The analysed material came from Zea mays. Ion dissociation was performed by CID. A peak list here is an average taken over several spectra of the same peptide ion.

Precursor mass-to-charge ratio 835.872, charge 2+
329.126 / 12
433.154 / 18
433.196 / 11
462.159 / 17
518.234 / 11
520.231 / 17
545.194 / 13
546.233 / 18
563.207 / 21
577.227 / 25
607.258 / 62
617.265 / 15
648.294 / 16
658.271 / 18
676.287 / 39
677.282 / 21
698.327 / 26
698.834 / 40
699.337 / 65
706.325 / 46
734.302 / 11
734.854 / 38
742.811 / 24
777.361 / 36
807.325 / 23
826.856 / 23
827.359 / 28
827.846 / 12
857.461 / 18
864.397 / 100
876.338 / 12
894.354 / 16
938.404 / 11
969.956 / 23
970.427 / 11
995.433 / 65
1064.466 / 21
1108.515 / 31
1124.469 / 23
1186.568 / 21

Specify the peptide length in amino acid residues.
15 residues long.

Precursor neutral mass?
1669.729 Da, i.e. (m/z − 1.00728) × 2.

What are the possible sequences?
VSC[+57.0215]DTLMSAVSSEER
Assignment confidence: 0.99

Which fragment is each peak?
ion	m/z
y3	433.196
y4	520.231
y5	607.258
y6	706.325
y7	777.361
y8	864.397
y9	995.433
y10	1108.515
y13^2+	742.811
b4	462.159
b5	563.207
b6	676.287
b7	807.325
b8	894.354
b10	1064.466
y13-NH3^2+	734.302
b3-H2O	329.126
b5-H2O	545.194
b6-H2O	658.271
b8-H2O	876.338
a6	648.294
p-H2O^2+	826.856
p-NH3^2+	827.359
int. SSEE	433.154
b6 isotope	677.282

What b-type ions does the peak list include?
b4, b5, b6, b7, b8 and b10.

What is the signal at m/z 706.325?
m/z 706.325 is labelled y6, which refers to the last 6 residues (VSSEER), charge 1+.

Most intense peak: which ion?
The ion y8 accounts for m/z 864.397: the last 8 residues (SAVSSEER), charge 1+.

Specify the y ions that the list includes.
y3, y4, y5, y6, y7, y8, y9, y10 and y13.